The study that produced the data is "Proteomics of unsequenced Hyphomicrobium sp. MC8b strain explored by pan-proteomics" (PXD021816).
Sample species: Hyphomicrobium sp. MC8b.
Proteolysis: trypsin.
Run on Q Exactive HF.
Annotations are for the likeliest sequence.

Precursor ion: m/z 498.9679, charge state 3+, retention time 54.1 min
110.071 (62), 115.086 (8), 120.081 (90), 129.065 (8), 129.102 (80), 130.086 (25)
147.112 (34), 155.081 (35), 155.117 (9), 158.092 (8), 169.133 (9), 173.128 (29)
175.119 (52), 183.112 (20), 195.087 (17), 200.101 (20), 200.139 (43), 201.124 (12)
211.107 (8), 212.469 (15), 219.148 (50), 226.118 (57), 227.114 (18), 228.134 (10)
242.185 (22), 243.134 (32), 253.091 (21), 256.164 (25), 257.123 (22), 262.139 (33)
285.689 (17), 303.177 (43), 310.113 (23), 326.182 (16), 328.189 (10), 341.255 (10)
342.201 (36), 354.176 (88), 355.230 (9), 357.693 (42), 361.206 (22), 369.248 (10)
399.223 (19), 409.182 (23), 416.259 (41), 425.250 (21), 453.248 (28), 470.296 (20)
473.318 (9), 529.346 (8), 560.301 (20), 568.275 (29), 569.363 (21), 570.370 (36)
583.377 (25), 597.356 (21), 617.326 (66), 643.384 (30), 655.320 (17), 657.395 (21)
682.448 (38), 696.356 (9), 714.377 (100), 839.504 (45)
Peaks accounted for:
| m/z | ion |
|---|---|
| 147.11 | y1 |
| 262.14 | y2 |
| 361.21 | y3 |
| 560.30 | y5 |
| 617.33 | y6 |
| 714.38 | y7 |
| 357.69 | y7²⁺ |
| 242.19 | b2 |
| 583.38 | b5 |
| 682.45 | b6 |
| 129.10 | y1-H2O |
| 130.09 | y1-NH3 |
| 696.36 | y7-H2O |
| 169.13 | b3-H2O²⁺ |
| 226.12 | int PGA |
| 257.12 | int GAQ |
| 342.20 | int IEV |
| 354.18 | int PGAQ |
| 470.30 | int KIEV |
Leading candidate: IKIEVVVPGAQVDK (firm)
PTMs: none
Calculated monoisotopic mass: 1493.8817 Da
Error: +0.1 ppm
Intensity explained: 40%
Bond coverage: 9 of 13
From protein: Nitrogen regulatory protein P-II (SAMN04488557_3300, A0A1I7NSQ5)
Residues: 59-72
Neutral mass: 1493.882 Da